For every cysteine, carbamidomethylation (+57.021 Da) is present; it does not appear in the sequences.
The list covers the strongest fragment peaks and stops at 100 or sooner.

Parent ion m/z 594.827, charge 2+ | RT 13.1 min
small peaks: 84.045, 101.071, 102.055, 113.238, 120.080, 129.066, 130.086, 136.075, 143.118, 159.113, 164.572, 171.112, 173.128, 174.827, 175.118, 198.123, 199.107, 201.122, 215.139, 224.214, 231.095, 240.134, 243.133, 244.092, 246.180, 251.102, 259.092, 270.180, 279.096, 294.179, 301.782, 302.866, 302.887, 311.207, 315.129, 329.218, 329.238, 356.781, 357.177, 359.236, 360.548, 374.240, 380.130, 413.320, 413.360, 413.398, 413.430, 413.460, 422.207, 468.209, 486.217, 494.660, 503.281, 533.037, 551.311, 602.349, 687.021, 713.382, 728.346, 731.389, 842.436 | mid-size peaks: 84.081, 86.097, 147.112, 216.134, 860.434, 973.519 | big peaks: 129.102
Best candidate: KSLEDLLNEK
Confidence in the match: 70%
Alternative assignments: SKLEDLLNEK (30%)
The order of two neighbouring residues is in doubt.
Ion assignments, taking the likeliest candidate: imm E-H2O at 84.045, imm K-NH3 at 84.081, imm L/I at 86.097, imm E at 102.055, y1-H2O at 129.102, y1-NH3 at 130.086, y1 at 147.112, b2-H2O at 198.123, b2-NH3 at 199.107, b2 at 216.134, b3-H2O at 311.207, b3 at 329.218, internal LNE at 357.177, y7-NH3(2+) at 422.207, y4 at 503.281, y6-H2O at 713.382, y6 at 731.389, y7 at 860.434, y8 at 973.519

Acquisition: The sample is from Mus musculus. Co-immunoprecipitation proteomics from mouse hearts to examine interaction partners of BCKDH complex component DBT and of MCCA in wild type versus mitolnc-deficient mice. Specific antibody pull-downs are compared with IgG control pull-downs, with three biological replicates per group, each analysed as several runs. The enzyme used for digestion was trypsin. These are HCD spectra acquired on Q Exactive.